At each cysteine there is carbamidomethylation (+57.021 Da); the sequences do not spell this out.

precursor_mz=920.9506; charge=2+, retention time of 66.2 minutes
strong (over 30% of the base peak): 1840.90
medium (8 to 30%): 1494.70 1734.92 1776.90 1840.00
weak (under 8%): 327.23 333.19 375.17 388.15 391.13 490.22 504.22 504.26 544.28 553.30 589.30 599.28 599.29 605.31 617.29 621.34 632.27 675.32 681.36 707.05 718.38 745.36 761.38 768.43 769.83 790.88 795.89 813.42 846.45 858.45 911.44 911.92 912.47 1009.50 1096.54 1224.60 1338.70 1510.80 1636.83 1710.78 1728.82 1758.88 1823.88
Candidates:
1. IM(ox)GGELGASYQLTGNWK	confident
Calculated monoisotopic mass: 1839.8825 Da
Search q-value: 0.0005
Fragment assignments: {"y2": 333.19, "b4": 375.17, "b5": 504.22, "y4": 504.26, "b6-64": 553.30, "a6": 589.30, "b6-18": 599.29, "y5": 605.31, "b6": 617.29, "b8-64": 681.36, "y6": 718.38, "b8": 745.36, "y15^2+": 790.88, "y7": 846.45, "y8": 1009.50, "y9": 1096.54, "y11": 1224.60, "y16-17": 1710.78, "precursor": 1840.90}

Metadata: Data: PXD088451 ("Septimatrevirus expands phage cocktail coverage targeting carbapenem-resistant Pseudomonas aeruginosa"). The digestion used trypsin. Acquired on timsTOF HT.